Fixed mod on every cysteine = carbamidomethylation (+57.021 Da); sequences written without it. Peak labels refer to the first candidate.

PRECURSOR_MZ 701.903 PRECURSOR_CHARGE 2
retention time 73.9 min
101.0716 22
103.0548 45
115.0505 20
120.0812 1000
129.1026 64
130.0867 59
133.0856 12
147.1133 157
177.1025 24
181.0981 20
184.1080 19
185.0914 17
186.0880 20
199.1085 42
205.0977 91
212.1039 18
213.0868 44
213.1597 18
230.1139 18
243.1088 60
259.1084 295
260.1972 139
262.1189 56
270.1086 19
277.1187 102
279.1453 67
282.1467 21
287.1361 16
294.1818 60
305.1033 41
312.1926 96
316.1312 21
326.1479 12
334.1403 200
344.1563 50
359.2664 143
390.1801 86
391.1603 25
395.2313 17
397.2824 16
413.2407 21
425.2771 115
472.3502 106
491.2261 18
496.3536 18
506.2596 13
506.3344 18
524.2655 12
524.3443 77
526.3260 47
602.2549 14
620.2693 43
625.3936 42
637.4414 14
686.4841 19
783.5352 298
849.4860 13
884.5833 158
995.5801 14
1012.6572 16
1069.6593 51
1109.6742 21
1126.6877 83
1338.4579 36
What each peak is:
147.1133  y(1) +K
260.1972  y(2) +L
359.2664  y(3) +V
472.3502  y(4) +I
686.4841  y(6) +TI
783.5352  y(7) +P
884.5833  y(8) +T
1069.6593  y(10) +GQ
1126.6877  y(11) +G
277.1187  b(2) +[+42.0106]-SF
334.1403  b(3) +G
391.1603  b(4) +G
620.2693  b(6) +QT
129.1026  y(1)-H2O
130.0867  y(1)-NH3
526.3260  y(10)-H2O++
259.1084  b(2)-H2O
316.1312  b(3)-H2O
602.2549  b(6)-H2O
115.0505  int. GG
177.1025  int. FG-CO
181.0981  int. TP-H2O
186.0880  int. GQ
199.1085  int. TP
205.0977  int. FG
212.1039  int. QT-H2O
213.1597  int. IV
230.1139  int. QT
243.1088  int. GGQ
262.1189  int. FGG
287.1361  int. GQT
294.1818  int. PTI-H2O
312.1926  int. PTI
344.1563  int. GGQT
390.1801  int. FGGQ
413.2407  int. TPTI
425.2771  int. PTII
524.3443  int. PTIIV
101.0716  imm Q
120.0812  imm F
Leading candidate: [+42.0106]-SFGGQTPTIIVLK
How sure: near certain, 99%
Theoretical neutral mass: 1401.7868 Da | Backbone bonds with an ion: 10 of 12 | Source protein: T-complex protein 1 subunit eta (SMACR_06061, A0A8S8ZLD2) | Protein's organism: Sordaria macrospora | Neutral mass: 1401.791 Da

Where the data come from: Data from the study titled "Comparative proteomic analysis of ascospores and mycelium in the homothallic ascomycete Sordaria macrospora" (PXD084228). The analysed material came from Sordaria macrospora. Experimental condition: genotype: wild type; medium: SWG medium. Digestion: trypsin. The peptide ions were fragmented by HCD; the mass spectrometer was Q Exactive HF.